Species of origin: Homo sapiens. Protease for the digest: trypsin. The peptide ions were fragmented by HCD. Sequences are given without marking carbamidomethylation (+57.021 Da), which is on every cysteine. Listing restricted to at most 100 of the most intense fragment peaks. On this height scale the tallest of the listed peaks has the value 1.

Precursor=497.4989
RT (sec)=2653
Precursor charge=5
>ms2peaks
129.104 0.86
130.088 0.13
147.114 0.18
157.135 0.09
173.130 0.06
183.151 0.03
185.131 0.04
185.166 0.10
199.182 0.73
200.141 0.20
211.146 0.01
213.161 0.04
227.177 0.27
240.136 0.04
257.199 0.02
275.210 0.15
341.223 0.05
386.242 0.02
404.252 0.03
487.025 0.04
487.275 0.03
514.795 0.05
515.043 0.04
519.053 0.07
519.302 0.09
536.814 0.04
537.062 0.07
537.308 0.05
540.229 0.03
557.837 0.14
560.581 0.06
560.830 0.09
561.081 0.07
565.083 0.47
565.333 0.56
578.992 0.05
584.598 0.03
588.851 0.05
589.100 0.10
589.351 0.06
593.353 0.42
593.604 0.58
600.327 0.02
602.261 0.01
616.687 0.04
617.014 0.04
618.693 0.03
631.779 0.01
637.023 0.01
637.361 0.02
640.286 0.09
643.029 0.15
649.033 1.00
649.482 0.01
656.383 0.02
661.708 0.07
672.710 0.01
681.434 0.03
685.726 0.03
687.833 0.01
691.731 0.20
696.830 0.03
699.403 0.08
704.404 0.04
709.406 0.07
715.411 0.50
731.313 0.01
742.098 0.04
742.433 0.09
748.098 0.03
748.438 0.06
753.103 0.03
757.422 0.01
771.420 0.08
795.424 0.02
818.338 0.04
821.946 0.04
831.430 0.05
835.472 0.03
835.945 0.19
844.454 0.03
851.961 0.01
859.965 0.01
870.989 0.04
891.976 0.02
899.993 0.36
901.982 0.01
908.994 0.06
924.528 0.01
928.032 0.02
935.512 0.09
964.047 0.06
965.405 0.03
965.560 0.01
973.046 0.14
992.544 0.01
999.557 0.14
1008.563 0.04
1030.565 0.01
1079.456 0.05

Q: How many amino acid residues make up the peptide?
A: Length: 21 residues.

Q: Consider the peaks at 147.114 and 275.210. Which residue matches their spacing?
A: The peaks are 128.096 apart, matching lysine (K) with residue mass 128.095.

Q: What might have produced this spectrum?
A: ILIAKPIMFRGEVRLNVEEKK
Certainty: confident, 99%
Alternatives: none

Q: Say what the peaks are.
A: y16³⁺ 649.033, y1-H2O 129.104, a2 199.182, y18³⁺ 715.411, b2 227.177, y17³⁺ 691.731, y1 147.114, y2 275.210, y16²⁺ 973.046, y9²⁺ 557.837, y1-NH3 130.088, y16-H2O²⁺ 964.047, y14³⁺ 578.992, y15³⁺ 616.687, y3 404.252, y19³⁺ 753.103, y2-H2O 257.199, y3-H2O 386.242, y15²⁺ 924.528